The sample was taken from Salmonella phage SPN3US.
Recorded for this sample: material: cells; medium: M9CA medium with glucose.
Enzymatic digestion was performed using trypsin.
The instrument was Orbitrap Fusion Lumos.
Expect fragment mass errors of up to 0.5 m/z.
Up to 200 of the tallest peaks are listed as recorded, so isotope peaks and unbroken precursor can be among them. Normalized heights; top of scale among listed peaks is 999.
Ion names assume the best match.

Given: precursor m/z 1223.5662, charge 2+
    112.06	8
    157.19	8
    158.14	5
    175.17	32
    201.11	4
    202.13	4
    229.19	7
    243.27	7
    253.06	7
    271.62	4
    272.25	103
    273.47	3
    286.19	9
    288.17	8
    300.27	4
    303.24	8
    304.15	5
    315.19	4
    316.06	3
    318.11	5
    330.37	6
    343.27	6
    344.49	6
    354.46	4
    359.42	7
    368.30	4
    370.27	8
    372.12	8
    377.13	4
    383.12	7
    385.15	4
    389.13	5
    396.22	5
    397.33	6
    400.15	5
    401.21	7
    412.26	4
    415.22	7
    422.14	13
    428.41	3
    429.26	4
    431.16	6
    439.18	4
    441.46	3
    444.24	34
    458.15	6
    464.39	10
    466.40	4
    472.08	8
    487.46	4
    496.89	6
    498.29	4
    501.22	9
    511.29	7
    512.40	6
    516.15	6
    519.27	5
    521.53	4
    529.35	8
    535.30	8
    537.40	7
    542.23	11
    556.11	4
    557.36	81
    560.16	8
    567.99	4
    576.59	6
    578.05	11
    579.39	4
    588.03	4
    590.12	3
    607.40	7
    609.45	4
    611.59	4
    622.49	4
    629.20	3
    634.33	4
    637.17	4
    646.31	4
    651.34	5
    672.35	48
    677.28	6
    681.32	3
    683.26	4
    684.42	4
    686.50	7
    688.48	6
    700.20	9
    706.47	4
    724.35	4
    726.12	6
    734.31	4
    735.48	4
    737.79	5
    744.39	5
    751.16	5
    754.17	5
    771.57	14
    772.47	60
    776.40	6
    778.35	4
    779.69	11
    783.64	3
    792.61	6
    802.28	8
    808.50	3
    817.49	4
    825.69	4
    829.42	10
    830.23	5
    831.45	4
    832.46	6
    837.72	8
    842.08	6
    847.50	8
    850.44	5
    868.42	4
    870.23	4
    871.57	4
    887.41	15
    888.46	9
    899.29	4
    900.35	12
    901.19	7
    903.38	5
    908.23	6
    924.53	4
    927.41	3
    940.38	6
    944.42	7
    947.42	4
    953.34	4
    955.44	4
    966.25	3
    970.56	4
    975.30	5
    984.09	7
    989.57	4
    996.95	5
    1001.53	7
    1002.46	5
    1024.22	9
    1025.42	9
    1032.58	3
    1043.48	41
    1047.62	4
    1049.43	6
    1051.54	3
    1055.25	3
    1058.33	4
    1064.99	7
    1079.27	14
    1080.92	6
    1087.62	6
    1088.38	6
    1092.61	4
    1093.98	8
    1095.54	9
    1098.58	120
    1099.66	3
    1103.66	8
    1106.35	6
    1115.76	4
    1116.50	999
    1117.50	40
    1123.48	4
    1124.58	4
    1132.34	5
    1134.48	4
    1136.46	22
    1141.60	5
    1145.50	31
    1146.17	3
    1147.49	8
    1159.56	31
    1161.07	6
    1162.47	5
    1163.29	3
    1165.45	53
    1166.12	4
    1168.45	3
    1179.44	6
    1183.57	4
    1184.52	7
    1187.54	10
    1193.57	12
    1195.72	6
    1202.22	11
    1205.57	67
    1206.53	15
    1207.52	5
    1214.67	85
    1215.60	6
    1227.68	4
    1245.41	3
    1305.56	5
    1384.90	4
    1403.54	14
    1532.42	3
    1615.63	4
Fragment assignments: [(175.17, "y1"), (272.25, "y2"), (772.47, "y8"), (1043.48, "y10"), (1145.50, "y21^2"), (1214.67, "precursor-H2O^2")]
Possible identities:
* RENELEEAVMSDRDTGAAAEPR | very likely, 90%
Chemical formula: C97H160N32O40S
Bond coverage: 5 of 21